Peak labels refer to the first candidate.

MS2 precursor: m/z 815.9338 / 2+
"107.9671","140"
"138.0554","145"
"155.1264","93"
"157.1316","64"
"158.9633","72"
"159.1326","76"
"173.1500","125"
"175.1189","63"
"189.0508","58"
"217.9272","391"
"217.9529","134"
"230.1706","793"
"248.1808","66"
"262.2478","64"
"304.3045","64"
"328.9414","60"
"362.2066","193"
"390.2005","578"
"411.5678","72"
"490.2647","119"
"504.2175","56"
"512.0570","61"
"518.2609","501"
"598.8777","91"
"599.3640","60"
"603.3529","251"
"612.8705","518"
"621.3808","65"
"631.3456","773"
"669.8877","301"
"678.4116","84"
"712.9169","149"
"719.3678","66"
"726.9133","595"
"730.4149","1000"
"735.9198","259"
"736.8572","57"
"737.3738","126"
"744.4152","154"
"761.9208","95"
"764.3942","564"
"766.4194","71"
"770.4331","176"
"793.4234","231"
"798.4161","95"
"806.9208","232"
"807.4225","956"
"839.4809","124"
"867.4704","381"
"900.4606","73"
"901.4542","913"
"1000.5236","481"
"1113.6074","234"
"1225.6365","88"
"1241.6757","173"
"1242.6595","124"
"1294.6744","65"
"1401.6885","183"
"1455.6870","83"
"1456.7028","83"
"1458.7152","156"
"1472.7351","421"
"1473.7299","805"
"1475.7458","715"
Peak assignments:
mz,ion
764.3942,y4+
901.4542,y5+
1000.5236,y6+
1113.6074,y7+
1241.6757,y8+
390.2005,b1+
518.2609,b2+
631.3456,b3+
730.4149,b4+
867.4704,b5+
612.8705,b6++
669.8877,b7++
726.9133,b8++
362.2066,a1+
490.2647,a2+
603.3529,a3+
839.4809,a5+
807.4225,precursor-NH3++
230.1706,tag ion
Suggested sequence: [+229.1629]-C[+57.0215]QIVHK[+229.1629]NNC[+57.0215] (99%)
Modified residues: a TMT 6/10/11-plex tag on the N-terminus, carbamidomethylation on C1, a TMT 6/10/11-plex tag on K6 and carbamidomethylation on C9
Error: +2.8 ppm
Share of listed intensity explained: 59%
Cleavages seen: 8 of 8
Protein match: Prolactin (Prl, P01237)
Observed mass: 1629.853 Da

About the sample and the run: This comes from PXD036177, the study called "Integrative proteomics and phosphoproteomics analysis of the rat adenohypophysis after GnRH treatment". Sample from Rattus norvegicus. Sample details: material: adenohypophysis; multiplexed conditions: negative control and GnRH (gonadorelin) treated. The peptides result from digestion with trypsin. The peptide ions were fragmented by HCD; the mass spectrometer was Q Exactive HF.